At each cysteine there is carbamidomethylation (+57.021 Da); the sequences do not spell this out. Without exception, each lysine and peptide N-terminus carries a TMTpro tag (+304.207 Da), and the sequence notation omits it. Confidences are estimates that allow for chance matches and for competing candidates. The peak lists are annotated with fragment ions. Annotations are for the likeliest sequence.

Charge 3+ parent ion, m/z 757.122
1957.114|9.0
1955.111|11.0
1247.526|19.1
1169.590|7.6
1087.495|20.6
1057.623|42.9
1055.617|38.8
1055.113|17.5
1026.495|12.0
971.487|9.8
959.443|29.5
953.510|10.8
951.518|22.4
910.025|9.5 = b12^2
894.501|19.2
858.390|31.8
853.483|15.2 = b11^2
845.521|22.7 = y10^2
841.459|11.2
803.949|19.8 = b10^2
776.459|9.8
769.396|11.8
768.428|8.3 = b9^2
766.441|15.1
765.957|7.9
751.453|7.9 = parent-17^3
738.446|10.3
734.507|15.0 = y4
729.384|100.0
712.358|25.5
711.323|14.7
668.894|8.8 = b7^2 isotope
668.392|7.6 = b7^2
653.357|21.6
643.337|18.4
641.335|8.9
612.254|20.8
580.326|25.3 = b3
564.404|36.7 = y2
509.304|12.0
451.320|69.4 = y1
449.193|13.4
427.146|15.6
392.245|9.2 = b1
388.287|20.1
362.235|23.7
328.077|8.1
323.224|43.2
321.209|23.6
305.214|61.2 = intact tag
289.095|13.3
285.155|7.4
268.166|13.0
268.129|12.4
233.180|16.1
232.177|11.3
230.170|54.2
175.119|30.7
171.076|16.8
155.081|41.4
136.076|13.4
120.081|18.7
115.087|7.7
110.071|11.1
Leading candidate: STSPPKQ(deam)AEAVLK
Est. probability: 95%
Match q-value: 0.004 | Protein: Apolipoprotein B-100 (APOB, P04114) | Residues: 315-327 | Taxon: Homo sapiens | Observed mass: 2268.344 Da | Residues the ladder does not order: T2-S3, P4-Q7, A8-E9

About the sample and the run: Species: Homo sapiens. The proteins had been digested by trypsin. Instrument used: Orbitrap Exploris 480. Fragmentation used: HCD.